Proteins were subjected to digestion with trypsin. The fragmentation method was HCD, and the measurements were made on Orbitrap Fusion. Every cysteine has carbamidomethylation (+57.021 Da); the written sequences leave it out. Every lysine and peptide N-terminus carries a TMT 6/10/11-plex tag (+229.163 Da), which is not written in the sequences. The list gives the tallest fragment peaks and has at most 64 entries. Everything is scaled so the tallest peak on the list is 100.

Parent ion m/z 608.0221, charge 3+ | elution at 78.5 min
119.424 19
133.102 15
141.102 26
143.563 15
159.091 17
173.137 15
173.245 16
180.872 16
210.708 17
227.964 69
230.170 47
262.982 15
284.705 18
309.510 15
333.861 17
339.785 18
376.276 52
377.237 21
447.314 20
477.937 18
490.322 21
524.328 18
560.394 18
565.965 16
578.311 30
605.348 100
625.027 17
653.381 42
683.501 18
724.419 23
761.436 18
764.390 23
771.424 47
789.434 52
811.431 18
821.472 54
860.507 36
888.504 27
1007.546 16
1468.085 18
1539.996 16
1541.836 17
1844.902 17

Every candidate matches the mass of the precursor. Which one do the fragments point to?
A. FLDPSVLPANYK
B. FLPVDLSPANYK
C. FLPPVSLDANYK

FLDPSVLPANYK, choice A. The number of matched b and y ions is 9 for A, 6 for B and 5 for C.

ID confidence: 0.99
Assigned peaks: whole tag at 230.170; y1 at 376.276; b1 at 377.237; b2 at 490.322; b3 at 605.348; y3 at 653.381; y4 at 724.419; a5 at 761.436; b5-H2O at 771.424; b5 at 789.434; y5 at 821.472; a6 at 860.507; b6 at 888.504